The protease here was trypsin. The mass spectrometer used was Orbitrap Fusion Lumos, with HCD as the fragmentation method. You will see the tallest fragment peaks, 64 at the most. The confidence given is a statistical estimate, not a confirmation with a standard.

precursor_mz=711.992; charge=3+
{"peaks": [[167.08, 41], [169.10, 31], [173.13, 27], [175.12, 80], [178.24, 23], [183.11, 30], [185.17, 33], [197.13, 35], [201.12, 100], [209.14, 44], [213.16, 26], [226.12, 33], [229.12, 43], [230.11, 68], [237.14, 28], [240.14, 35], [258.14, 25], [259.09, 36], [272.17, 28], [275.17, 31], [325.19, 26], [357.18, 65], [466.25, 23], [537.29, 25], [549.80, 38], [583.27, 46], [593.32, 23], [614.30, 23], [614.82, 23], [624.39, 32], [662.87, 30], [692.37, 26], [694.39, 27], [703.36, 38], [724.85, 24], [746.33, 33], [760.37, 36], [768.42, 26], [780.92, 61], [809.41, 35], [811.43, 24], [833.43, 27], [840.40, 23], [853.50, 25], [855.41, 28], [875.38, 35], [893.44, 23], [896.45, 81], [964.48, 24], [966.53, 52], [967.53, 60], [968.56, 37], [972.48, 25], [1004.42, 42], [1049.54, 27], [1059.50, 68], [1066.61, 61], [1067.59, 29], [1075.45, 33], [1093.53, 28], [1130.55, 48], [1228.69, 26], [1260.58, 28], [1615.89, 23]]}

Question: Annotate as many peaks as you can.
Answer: {"175.12": "y1", "694.39": "y5", "809.41": "y6", "896.45": "y7", "1059.50": "y8", "1130.55": "y9", "237.14": "b2", "583.27": "b5", "746.33": "b6", "875.38": "b7", "1004.42": "b8", "1075.45": "b9", "209.14": "a2"}

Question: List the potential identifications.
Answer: HVQSMYEEAYSDYLKDR (0.99)

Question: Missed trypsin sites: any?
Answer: 1, located after K15.

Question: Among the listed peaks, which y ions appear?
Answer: y1, y5, y6, y7, y8 and y9.

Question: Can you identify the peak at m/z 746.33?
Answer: The m/z 746.33 peak is b6, meaning the first 6 residues (HVQSMY), charge 1+.